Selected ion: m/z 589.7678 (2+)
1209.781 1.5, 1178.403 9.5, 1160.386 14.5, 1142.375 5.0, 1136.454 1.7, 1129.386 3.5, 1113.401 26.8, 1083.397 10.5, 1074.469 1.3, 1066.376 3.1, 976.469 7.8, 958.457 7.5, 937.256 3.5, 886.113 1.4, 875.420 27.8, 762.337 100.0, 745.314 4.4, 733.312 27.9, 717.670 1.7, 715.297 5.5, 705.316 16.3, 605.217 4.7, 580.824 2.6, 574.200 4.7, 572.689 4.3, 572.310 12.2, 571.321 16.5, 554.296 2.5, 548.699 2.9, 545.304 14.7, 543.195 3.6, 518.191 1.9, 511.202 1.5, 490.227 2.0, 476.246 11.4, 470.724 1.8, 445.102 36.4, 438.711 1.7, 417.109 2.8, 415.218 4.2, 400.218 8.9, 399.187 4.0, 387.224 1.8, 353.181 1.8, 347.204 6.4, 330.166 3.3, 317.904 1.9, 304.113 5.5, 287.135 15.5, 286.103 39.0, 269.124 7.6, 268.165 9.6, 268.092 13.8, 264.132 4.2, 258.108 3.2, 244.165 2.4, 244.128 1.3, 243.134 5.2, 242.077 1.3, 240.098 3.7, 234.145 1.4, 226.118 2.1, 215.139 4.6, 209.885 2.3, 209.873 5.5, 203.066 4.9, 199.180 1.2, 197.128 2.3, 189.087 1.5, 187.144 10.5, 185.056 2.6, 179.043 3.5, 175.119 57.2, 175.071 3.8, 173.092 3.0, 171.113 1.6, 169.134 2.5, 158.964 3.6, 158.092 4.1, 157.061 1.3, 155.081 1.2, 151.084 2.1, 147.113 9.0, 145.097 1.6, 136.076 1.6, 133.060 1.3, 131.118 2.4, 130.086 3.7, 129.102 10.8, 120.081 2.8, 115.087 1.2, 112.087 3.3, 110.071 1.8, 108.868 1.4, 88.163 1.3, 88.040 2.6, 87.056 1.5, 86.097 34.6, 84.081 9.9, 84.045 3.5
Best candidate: DSTLGNDEATR (very high, 99%)
Molecular formula: C45H75N15O22
Theoretical neutral mass: 1177.5211 Da
Mass error: -0.1 ppm
Matched intensity: 51%
Protein: Uncharacterized protein (NVIE_023940, A0A060HNA3)
Residues: 45-55
Order taken from the database: D1-S2, N6-D7, A9-T10
Assignments: 84.045 imm(E-H2O) | 86.097 imm(L/I) | 87.056 imm(N) | 88.040 a_1 | 112.087 imm(R-NH3) | 145.097 int. AT-CO | 155.081 int. AT-H2O | 158.092 y_1-NH3 | 171.113 int. LG | 173.092 int. AT | 175.071 a_2 | 175.119 y_1 | 185.056 b_2-H2O | 187.144 int. TL-CO | 189.087 int. ST | 197.128 int. TL-H2O | 203.066 b_2 | 215.139 int. TL | 286.103 b_3-H2O | 287.135 y_5-H2O 2+ | 304.113 b_3 | 347.204 y_3 | 399.187 b_4-H2O | 476.246 y_4 | 705.316 y_6 | 745.314 y_7-NH3 | 762.337 y_7 | 875.420 y_8 | 958.457 y_9-H2O | 976.469 y_9

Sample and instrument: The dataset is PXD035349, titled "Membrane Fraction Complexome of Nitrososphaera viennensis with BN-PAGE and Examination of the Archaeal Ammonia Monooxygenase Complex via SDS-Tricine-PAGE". The sample under study is from Nitrososphaera viennensis EN76. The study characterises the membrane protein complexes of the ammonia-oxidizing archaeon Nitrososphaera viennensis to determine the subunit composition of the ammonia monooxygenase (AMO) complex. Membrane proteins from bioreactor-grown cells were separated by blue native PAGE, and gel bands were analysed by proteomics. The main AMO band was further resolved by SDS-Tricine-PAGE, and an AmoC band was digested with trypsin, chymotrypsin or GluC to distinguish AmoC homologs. Experimental condition: strain: EN76; material: membrane fraction; medium: freshwater medium with ammonium chloride and pyruvate; setting: continuous bioreactor culture; extract: n-dodecyl-beta-D-maltoside solubilised membrane proteins, gel bands. The proteins underwent trypsin digestion. The peptides were measured on Q Exactive HF. Peaks come from MaxQuant's processed lists, in which most multiply charged fragments are given as 1+.